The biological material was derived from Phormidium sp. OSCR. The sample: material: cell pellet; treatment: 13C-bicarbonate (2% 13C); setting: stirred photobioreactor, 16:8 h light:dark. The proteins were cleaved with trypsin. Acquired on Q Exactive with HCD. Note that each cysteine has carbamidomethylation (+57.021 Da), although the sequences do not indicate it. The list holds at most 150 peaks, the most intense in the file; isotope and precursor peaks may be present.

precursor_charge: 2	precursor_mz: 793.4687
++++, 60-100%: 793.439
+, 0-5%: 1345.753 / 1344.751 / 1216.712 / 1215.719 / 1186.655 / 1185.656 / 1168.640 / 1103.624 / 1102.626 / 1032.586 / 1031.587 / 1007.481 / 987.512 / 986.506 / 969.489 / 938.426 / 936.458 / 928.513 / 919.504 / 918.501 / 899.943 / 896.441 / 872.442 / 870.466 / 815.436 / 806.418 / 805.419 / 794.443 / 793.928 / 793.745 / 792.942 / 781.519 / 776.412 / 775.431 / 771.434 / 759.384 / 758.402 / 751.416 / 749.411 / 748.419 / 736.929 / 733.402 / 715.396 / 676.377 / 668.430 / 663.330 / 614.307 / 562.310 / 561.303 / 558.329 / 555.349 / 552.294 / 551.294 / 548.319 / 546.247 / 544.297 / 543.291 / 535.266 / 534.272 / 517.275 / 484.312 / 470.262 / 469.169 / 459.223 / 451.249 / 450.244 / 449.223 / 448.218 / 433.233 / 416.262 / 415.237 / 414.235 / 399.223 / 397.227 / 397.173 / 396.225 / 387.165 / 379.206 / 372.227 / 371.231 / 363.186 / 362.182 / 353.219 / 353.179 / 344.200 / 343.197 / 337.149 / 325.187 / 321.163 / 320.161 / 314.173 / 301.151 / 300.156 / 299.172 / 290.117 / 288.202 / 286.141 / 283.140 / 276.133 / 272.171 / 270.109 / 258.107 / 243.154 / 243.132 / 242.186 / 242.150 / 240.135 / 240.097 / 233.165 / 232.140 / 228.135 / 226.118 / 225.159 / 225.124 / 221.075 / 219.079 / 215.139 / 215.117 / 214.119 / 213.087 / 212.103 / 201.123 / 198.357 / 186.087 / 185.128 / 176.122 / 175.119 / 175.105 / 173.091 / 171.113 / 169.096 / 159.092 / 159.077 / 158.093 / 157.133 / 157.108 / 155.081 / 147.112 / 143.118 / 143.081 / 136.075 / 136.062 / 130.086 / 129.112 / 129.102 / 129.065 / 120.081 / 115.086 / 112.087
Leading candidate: LKELALLEQPYIR
ID confidence: near certain, 99%
Formula: C74H124N18O20
Precursor mass error: -0.7 ppm
Explained intensity: 9%
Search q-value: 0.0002
Order taken from the database: P10-Y11
Ion assignments: 112.087 is Imm-R-NH3, 129.112 is Imm-R, 136.075 is Imm-Y, 157.108 is y1-H2O, 158.093 is y1-NH3, 175.119 is y1, 176.122 is y1 isotope, 225.159 is b2-NH3, 242.186 is b2, 288.202 is y2, 314.173 is internal ELA, 353.219 is b3-H2O, 371.231 is b3, 484.312 is b4, 548.319 is y4, 555.349 is b5, 668.430 is b6, 676.377 is y5, 736.929 is y12++, 781.519 is b7, 805.419 is y6, 806.418 is y6 isotope, 918.501 is y7, 919.504 is y7 isotope, 1031.587 is y8, 1032.586 is y8 isotope, 1102.626 is y9, 1103.624 is y9 isotope, 1215.719 is y10, 1344.751 is y11, 1345.753 is y11 isotope